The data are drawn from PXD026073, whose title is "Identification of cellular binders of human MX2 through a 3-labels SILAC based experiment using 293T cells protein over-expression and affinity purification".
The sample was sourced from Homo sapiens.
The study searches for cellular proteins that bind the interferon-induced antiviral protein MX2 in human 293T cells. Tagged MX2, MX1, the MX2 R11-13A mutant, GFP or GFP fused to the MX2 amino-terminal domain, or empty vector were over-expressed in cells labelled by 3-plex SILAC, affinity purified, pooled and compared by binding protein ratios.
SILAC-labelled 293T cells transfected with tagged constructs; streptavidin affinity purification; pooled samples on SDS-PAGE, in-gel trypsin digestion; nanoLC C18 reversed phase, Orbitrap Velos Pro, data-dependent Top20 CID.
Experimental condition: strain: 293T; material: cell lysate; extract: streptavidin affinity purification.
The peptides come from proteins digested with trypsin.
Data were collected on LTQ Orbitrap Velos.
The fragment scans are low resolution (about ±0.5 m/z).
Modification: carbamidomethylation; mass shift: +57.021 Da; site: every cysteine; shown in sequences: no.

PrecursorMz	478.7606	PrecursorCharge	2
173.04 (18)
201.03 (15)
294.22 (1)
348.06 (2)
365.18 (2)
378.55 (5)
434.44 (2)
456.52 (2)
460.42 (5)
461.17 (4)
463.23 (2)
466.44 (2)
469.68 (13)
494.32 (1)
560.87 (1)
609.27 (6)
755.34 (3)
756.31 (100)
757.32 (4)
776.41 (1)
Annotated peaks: 173.04 a_2, 201.03 b_2, 294.22 y_2, 348.06 b_3, 365.18 y_3, 378.55 y_6^2+, 463.23 b_4, 469.68 parent-18^2+, 609.27 y_5, 756.31 y_6, 757.32 y_6 isotope, 776.41 b_7
ID: TVFDEAIR[+6.0201] (firm)
Elemental formula: C36[13C]6H67N11O14; Intensity explained: 90%; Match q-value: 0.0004; Observed mass: 955.507 Da; Order not fixed by the main ion series: T1-V2